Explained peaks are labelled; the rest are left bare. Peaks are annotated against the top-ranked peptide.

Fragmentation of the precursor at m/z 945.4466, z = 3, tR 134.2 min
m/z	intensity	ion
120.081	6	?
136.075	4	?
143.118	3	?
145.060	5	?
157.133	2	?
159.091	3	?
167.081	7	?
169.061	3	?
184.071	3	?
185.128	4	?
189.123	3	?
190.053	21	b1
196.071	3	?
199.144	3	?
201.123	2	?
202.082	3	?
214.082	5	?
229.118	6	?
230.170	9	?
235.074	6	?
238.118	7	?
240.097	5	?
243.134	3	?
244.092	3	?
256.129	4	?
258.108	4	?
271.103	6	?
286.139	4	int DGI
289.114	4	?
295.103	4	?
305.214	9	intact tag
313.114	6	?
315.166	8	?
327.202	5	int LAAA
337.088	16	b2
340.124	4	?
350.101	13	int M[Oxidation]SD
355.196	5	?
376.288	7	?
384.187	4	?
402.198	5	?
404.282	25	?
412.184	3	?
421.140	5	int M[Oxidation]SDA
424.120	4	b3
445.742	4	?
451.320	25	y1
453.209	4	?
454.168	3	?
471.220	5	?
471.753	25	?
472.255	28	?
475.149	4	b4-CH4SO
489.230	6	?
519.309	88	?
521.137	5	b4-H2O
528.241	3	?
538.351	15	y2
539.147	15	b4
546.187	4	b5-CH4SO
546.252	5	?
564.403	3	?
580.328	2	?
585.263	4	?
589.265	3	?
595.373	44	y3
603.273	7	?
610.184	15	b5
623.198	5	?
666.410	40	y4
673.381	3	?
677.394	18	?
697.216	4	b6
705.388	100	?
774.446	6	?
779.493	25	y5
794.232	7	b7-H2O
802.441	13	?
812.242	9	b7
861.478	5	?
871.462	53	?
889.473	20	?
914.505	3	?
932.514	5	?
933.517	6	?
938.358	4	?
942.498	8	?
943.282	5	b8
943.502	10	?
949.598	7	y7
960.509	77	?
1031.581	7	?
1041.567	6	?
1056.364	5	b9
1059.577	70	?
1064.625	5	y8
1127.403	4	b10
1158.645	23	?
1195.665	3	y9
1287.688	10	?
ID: [Acetyl]-M[Oxidation]M[Oxidation]SDASDMLAAALEQMDGIIAGSK[TMTpro], probability 99%
Modified residues: acetylation on the N-terminus, oxidation on M1, oxidation on M2 and a TMTpro tag on K24
Monoisotopic mass: 2833.3178 Da
Precursor error: +0.0 ppm
Backbone bonds with an ion: 18 of 23
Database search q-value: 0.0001
From protein: Liprin-beta-1 (Ppfibp1, Q8C8U0)
Position in protein: 1-24
Measured neutral mass: 2833.318 Da
Stretches of unproven order: A11-Q15, G18-I19

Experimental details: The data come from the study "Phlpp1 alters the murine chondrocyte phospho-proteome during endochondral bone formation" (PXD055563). The sample originates from Mus musculus. Sample conditions: material: chondrocytes; extract: total protein (unenriched); fraction: 04. Protease used: trypsin. Measured on Orbitrap Fusion Lumos.